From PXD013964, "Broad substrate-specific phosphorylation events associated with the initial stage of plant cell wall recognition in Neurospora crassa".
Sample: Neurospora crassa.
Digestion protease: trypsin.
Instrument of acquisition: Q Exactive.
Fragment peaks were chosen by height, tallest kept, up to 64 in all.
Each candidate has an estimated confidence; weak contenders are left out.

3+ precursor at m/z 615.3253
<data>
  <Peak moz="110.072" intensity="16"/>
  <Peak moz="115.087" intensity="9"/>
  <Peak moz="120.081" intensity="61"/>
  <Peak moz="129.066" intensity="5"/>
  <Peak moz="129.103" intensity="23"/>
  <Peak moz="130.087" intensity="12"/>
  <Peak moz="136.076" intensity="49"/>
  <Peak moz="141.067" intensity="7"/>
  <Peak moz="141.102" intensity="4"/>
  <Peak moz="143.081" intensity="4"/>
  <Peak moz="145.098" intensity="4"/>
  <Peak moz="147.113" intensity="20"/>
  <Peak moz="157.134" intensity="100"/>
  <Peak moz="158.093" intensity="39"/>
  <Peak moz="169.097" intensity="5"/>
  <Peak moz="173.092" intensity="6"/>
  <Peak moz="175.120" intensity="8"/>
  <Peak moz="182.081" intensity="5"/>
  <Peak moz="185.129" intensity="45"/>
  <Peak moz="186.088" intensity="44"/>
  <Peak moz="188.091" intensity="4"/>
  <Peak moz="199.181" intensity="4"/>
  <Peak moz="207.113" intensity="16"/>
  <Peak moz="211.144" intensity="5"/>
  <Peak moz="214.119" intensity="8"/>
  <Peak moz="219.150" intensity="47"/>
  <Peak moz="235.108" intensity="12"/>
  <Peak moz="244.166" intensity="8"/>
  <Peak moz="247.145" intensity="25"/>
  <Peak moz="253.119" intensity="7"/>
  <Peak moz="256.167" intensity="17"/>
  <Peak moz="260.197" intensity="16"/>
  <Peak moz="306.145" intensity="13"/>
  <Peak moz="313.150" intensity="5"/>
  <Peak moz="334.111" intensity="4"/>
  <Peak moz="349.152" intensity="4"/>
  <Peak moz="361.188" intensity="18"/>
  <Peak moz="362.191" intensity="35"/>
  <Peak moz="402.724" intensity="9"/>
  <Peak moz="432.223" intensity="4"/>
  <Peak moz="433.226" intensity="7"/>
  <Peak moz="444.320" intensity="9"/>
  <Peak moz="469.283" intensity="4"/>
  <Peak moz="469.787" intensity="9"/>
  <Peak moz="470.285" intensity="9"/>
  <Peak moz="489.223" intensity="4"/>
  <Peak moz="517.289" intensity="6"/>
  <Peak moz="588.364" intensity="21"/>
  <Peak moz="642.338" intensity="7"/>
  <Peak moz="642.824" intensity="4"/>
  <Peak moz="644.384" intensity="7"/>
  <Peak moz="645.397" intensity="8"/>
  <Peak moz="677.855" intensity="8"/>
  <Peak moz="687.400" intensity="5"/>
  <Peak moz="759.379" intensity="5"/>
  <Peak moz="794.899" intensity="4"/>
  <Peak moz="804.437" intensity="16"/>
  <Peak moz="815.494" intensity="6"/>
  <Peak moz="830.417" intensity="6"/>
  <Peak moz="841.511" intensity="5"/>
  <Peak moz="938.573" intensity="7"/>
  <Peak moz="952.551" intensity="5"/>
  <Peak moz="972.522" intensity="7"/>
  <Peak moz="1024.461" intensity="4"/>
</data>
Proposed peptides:
1) AIAAYASDEHKQDALLK (confident, 99%)
PTMs: none
Chemical formula: C81H130N22O27
Theoretical neutral mass: 1842.9476 Da
Mass error: +3.5 ppm
Intensity explained: 41%
Bonds covered: 11 of 16
Protein match: Aspartokinase (NCU04118, Q1K7N1)
Position in protein: 75-91
Observed mass: 1842.954 Da
Order not shown by the fragments: A1-I2, S7-E9, Q12-D13, A14-L15
Assigned peaks: 110.072 is H immonium, 129.103 is y1-18, 130.087 is y1-17, 136.076 is Y immonium, 147.113 is y1, 157.134 is a2, 185.129 is b2, 256.167 is b3, 260.197 is y2, 306.145 is int(AAY), 444.320 is y4, 642.338 is y11^2, 677.855 is y12^2, 687.400 is y6, 759.379 is y13^2, 794.899 is y14^2, 815.494 is y7, 830.417 is y15^2, 952.551 is y8